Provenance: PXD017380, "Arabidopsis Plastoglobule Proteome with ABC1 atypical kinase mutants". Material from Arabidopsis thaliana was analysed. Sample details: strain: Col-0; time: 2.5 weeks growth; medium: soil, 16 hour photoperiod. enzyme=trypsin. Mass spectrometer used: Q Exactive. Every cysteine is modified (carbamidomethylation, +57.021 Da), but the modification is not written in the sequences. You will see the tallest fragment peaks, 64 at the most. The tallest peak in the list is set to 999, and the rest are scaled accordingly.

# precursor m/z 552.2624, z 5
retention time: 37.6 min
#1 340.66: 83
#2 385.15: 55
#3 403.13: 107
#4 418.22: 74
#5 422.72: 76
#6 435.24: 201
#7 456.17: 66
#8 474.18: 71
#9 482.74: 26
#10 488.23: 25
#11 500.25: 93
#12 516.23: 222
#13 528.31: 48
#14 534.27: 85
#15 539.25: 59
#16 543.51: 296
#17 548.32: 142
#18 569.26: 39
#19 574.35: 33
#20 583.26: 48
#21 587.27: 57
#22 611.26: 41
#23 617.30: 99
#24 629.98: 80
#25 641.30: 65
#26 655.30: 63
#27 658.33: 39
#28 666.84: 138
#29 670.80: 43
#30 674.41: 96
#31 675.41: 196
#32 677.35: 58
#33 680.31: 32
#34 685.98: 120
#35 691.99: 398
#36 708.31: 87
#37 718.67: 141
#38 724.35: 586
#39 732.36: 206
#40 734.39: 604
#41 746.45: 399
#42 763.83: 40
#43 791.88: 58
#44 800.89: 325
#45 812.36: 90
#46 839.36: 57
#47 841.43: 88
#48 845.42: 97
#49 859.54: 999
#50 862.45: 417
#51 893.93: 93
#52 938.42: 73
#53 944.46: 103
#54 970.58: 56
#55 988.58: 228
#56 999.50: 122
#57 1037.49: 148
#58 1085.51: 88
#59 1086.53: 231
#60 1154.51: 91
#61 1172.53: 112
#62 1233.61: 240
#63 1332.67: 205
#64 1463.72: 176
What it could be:
  ITADDAPGETWHMVFSHQGEIPYR (0.99)
Monoisotopic mass: 2756.2653 Da
Precursor mass error: +3.7 ppm
Share of listed intensity explained: 55%
Bond coverage: 15 of 23
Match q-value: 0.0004
Neutral mass: 2756.276 Da
Order taken from the database: I1-D5, G8-E9, G19-E20, P22-R24
Fragment annotation: {"435.24": "y3", "548.32": "y4", "734.39": "y6", "862.45": "y7", "999.50": "y8", "500.25": "y8(2+)", "1086.53": "y9", "1233.61": "y10", "617.30": "y10(2+)", "1332.67": "y11", "666.84": "y11(2+)", "1463.72": "y12", "732.36": "y12(2+)", "800.89": "y13(2+)", "534.27": "y13(3+)", "893.93": "y14(2+)", "944.46": "y15(2+)", "629.98": "y15(3+)", "1037.49": "y17(2+)", "691.99": "y17(3+)", "724.35": "y18(3+)", "516.23": "b5", "587.27": "b6", "845.42": "y7-NH3", "422.72": "y7-H2O(2+)", "658.33": "y11-NH3(2+)", "791.88": "y13-H2O(2+)", "569.26": "b6-H2O"}